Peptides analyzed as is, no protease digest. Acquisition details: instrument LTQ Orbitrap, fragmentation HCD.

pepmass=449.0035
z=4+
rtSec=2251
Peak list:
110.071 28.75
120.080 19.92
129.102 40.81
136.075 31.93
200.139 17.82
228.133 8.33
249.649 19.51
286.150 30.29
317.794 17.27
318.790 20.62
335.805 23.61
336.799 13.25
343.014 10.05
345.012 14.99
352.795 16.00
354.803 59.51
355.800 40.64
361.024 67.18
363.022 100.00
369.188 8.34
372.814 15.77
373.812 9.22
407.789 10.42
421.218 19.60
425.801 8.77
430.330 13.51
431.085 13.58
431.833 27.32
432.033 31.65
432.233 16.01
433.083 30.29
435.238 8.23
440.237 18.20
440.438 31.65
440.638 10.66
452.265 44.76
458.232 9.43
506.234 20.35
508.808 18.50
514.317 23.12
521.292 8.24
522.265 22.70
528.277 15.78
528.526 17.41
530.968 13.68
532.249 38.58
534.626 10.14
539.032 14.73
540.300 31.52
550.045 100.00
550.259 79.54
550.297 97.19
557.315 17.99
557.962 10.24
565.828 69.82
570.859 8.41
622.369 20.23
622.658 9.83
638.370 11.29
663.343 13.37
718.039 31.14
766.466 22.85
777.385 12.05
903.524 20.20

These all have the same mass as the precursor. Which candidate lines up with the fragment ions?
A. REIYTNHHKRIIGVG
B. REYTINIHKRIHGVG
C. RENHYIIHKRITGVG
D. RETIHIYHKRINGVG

Candidate B: REYTINIHKRIHGVG.

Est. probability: 99%
Peaks accounted for: 369.188 -> y4, 638.370 -> y6, 766.466 -> y7, 903.524 -> y8, 452.265 -> y8 2+, 508.808 -> y9 2+, 565.828 -> y10 2+, 622.369 -> y11 2+, 286.150 -> b2, 550.259 -> b4, 663.343 -> b5, 777.385 -> b6, 521.292 -> b12 3+, 540.300 -> b13 3+, 557.315 -> y10-NH3 2+, 532.249 -> b4-H2O, 421.218 -> a3, 522.265 -> a4, 110.071 -> imm(H), 136.075 -> imm(Y)